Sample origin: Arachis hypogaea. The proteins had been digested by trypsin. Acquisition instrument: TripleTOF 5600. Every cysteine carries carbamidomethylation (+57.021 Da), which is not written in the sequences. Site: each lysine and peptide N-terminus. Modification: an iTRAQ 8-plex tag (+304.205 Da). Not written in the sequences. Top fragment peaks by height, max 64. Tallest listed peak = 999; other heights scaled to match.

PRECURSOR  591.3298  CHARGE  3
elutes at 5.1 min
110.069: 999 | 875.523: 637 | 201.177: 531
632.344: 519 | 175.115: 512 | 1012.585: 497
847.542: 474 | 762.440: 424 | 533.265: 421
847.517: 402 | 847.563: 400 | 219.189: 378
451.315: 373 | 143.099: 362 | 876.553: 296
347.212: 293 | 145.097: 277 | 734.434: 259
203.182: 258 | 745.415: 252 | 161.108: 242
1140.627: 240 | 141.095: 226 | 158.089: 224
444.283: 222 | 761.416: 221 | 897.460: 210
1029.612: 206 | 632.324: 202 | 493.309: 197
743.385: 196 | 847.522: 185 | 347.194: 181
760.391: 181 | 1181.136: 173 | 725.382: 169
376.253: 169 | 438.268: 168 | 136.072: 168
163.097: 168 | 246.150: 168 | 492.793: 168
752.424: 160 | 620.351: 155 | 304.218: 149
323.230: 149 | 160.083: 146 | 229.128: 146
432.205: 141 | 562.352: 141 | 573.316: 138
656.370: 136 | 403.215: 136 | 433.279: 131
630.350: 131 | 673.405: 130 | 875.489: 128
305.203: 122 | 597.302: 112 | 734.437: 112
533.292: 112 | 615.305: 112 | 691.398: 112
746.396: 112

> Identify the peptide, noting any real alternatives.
{"RETALHQVADTAR": "very high"}

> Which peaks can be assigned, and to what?
110.07 is imm H, 229.13 is y2-NH3, 438.27 is b5(2+), 533.27 is y5, 562.35 is a2, 615.31 is y6-NH3, 620.35 is b8(2+), 632.34 is y6, 673.41 is b3-H2O, 691.40 is b3, 745.42 is b4-NH3, 760.39 is y7, 762.44 is b4, 875.52 is b5, 897.46 is y8, 1012.59 is b6, 1140.63 is b7